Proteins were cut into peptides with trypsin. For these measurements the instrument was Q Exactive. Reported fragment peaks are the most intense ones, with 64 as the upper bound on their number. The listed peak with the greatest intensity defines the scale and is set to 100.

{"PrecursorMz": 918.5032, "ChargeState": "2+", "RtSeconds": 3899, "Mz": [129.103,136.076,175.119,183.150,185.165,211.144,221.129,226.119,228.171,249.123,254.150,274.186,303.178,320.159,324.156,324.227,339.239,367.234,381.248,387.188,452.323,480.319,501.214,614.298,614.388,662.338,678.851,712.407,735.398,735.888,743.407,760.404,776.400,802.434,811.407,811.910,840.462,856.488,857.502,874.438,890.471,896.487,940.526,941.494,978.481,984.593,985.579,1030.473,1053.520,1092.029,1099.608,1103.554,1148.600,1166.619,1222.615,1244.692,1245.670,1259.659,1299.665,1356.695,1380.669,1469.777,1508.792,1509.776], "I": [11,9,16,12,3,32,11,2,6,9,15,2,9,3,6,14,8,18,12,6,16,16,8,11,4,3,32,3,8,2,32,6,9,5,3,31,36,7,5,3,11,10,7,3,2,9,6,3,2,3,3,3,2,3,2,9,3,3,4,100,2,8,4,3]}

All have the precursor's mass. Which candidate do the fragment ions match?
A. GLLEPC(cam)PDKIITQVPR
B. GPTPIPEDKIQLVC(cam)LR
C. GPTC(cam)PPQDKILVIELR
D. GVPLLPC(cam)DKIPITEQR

D, sequence GVPLLPC(cam)DKIPITEQR.

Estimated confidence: 0.99
Fragment annotation: 129.103 [a2] | 175.119 [y1] | 183.150 [int. PL-CO] | 211.144 [int. PL] | 254.150 [b3] | 303.178 [y2] | 324.227 [int. PLL] | 339.239 [a4] | 367.234 [b4] | 452.323 [a5] | 480.319 [b5] | 501.214 [int. PC(cam)DK] | 614.298 [int. PC(cam)DKI] | 678.851 [y11++] | 735.398 [y12++] | 743.407 [y6] | 840.462 [y14++] | 856.488 [y7] | 984.593 [y8] | 1099.608 [y9] | 1356.695 [y11] | 1469.777 [y12]